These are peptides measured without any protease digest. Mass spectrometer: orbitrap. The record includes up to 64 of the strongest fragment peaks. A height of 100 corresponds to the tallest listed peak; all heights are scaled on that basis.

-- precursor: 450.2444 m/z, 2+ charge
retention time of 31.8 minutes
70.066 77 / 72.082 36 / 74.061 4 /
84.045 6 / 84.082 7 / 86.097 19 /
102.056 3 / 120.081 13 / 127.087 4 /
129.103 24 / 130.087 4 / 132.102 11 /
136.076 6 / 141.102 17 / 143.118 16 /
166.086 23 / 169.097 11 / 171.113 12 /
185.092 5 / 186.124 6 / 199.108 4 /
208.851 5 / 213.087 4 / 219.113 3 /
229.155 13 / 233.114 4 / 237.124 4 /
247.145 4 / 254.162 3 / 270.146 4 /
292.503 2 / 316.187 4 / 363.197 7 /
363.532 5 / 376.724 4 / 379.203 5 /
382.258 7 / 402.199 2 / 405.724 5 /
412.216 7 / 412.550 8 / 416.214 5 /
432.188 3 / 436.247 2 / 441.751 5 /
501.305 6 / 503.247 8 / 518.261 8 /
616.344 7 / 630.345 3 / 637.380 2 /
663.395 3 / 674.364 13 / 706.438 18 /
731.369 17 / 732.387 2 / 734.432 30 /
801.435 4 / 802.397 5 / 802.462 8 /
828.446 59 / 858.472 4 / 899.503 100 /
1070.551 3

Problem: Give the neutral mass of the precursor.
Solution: 898.474 Da = 2 × (m/z − 1.00728).

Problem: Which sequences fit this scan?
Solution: APTEGKSPL [0.99]

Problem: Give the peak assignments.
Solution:
ion	m/z
immonium P	70.066
immonium T	74.061
immonium E-H2O	84.045
immonium K-NH3	84.082
immonium L/I	86.097
immonium E	102.056
y(1)	132.102
a(2)	141.102
b(2)	169.097
y(2)	229.155
b(3)	270.146
y(3)	316.187
int(EGKS)	402.199
y(8)-H2O 2+	405.724
int(TEGK)	416.214
y(5)	501.305
y(6)	630.345
y(8)	828.446

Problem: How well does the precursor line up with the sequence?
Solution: The expected m/z is 450.2453, making the error -1.9 ppm.

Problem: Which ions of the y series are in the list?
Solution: y1, y2, y3, y5, y6 and y8.